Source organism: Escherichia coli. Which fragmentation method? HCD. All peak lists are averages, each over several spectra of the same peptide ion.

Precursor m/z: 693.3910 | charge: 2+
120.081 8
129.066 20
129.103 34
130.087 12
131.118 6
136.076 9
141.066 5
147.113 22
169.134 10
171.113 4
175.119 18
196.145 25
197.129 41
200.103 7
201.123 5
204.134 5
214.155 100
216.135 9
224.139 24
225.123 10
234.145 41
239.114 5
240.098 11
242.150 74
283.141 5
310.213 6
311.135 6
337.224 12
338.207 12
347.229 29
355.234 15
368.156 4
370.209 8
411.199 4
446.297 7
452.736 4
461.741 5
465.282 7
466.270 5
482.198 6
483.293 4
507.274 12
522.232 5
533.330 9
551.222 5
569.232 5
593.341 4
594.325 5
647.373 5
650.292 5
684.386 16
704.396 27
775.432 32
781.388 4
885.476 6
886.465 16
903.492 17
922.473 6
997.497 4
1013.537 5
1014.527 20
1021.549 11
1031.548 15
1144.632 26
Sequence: QIIQQAGNSVLSK (very strong, 99%)
Modifications: none
Calculated mass: 1384.7674 Da
Stretches of unproven order: Q1-I2
Ions assigned: {"214.16": "a2", "242.15": "b2", "234.15": "y2", "129.10": "y1-H2O", "775.43": "y8", "347.23": "y3", "704.40": "y7", "1144.63": "y11", "224.14": "b2-H2O", "147.11": "y1", "129.07": "internal-AG", "1014.53": "y10-NH3", "903.49": "y9", "886.47": "y9-NH3", "684.39": "parent-H2O^2+", "1031.55": "y10", "355.23": "b3", "337.22": "b3-H2O", "338.21": "b3-NH3", "507.27": "y10-H2O^2+", "130.09": "y1-NH3", "1021.55": "b10-H2O", "225.12": "b2-NH3", "533.33": "y5", "216.14": "y2-H2O", "370.21": "internal-IQQ", "200.10": "internal-QA", "446.30": "y4", "465.28": "b4-H2O", "922.47": "b9-H2O", "885.48": "y9-H2O", "1013.54": "y10-H2O", "466.27": "b4-NH3", "201.12": "internal-LS", "594.33": "b5-NH3", "647.37": "y6", "593.34": "b5-H2O", "483.29": "b4"}